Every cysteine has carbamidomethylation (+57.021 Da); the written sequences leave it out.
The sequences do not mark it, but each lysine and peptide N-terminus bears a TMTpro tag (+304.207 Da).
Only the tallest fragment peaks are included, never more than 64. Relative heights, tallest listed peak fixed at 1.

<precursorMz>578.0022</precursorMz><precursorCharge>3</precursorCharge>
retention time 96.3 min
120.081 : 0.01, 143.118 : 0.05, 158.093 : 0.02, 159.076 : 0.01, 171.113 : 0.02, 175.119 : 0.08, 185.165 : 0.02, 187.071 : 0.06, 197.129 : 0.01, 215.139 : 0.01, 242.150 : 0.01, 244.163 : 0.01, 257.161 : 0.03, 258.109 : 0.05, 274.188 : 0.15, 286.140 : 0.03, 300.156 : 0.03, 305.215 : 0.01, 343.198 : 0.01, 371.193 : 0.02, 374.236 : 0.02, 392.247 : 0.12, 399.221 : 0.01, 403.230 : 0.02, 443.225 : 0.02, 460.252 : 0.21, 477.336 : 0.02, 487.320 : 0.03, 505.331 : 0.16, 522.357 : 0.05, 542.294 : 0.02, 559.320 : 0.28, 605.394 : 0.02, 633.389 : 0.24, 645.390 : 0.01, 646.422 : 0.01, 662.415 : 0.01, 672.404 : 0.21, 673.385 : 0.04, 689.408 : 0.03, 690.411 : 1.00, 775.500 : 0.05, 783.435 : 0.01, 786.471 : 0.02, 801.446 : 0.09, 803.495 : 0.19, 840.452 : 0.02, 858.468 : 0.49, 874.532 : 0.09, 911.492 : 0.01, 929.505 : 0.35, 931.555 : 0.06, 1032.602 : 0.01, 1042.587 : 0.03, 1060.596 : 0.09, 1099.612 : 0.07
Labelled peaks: y1+ +R 175.12; y2+ +V 274.19; y3+ +E 403.23; y4+ +G 460.25; y5+ +V 559.32; y6+ +I 672.40; y7+ +E 801.45; y8+ +G 858.47; y9+ +A 929.51; y10+ +L 1042.59; y11+ +G 1099.61; b1+ +S 392.25; b2+ +L 505.33; b3+ +Q 633.39; b4+ +G 690.41; b5+ +L 803.50; b6+ +A 874.53; b7+ +G 931.56; b8+ +E 1060.60; y1-NH3+ 158.09; y2-NH3+ 257.16; y4-NH3+ 443.23; y5-NH3+ 542.29; y7-H2O+ 783.44; y8-H2O+ 840.45; y9-H2O+ 911.49; b2-H2O+ 487.32; b4-NH3+ 673.39; b5-NH3+ 786.47; a2+ 477.34; a3+ 605.39; a4+ 662.42; a5+ 775.50; a8+ 1032.60; GL-CO internal 143.12; GE-CO internal 159.08; GL internal 171.11; GE internal 187.07; LQ internal 242.15; AGE internal 258.11; VGE internal 286.14; GEI internal 300.16; LAGE internal 371.19; GEIV internal 399.22; whole tag 305.22
Match: SLQGLAGEIVGEVR (very strong)
Modifications: only the fixed ones
Error: -0.2 ppm
Explained intensity: 96%
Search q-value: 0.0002
Taxon: Rattus norvegicus
Stretches of unproven order: none

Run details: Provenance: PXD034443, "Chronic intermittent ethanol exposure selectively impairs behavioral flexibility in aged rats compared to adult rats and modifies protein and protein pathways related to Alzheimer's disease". The biological source of the sample is Rattus norvegicus. Conditions of this sample: material: hippocampus; time: young adult (8 weeks old at start); tmt mix: ethanol gavage and water gavage rats; fraction: 2. Enzyme used for proteolysis: trypsin. Instrument | Q Exactive HF.